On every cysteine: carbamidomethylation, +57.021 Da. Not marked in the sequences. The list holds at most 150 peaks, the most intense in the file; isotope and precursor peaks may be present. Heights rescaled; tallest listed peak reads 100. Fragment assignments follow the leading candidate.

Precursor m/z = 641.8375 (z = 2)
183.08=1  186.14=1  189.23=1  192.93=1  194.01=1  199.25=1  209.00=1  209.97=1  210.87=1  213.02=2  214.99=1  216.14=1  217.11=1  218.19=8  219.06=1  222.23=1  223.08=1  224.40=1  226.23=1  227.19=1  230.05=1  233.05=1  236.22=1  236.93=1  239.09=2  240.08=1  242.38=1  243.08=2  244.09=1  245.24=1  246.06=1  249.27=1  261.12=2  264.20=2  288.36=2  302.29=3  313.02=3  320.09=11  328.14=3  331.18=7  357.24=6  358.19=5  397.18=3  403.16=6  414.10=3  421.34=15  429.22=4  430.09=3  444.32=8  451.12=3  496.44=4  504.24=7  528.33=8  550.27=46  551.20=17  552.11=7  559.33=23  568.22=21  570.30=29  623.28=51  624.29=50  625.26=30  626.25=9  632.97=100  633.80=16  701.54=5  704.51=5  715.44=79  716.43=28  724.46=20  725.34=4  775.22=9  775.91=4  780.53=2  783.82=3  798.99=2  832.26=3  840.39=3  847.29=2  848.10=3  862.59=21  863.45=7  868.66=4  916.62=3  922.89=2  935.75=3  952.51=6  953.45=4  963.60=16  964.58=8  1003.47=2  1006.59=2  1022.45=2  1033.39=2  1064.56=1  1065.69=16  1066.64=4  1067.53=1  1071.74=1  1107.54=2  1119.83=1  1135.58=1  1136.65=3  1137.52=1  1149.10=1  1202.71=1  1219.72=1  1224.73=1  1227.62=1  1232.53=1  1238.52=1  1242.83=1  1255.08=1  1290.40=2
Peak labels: 218.19 is y2 +AK, 331.18 is y3 +L, 444.32 is y4 +I, 559.33 is y5 +D, 715.44 is y7 +GV, 862.59 is y8 +F, 963.60 is y9 +T, 320.09 is b2 +[+27.9949]-YQ, 421.34 is b3 +T, 568.22 is b4 +F, 724.46 is b6 +GV, 952.51 is b8 +DI, 1065.69 is b9 +L, 1136.65 is b10 +A, 403.16 is b3-H2O, 550.27 is b4-H2O, 632.97 is p-H2O²⁺, 716.43 is y7+i, 725.34 is b6+i, 863.45 is y8+i, 953.45 is b8+i, 964.58 is y9+i, 1066.64 is b9+i, 1137.52 is b10+i
Candidates: {"[+27.9949]-YQTFGVDILAK": "90%"}
Mods: formylation on the N-terminus; Chemical formula: C60H91N13O18; Mass error: -0.0 ppm; Matched intensity: 56%; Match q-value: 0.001; Taxon: Saccharomyces cerevisiae; Precursor neutral mass: 1281.660 Da; Order taken from the database: Y1-Q2, G5-V6

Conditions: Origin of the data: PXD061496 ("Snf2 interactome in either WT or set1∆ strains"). Material from Saccharomyces cerevisiae was analysed. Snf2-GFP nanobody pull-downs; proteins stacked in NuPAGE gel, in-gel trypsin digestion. Protein digestion was performed with trypsin. Analysis was carried out on Orbitrap Fusion. Fragments were measured at unit resolution, so match them within 0.5 m/z.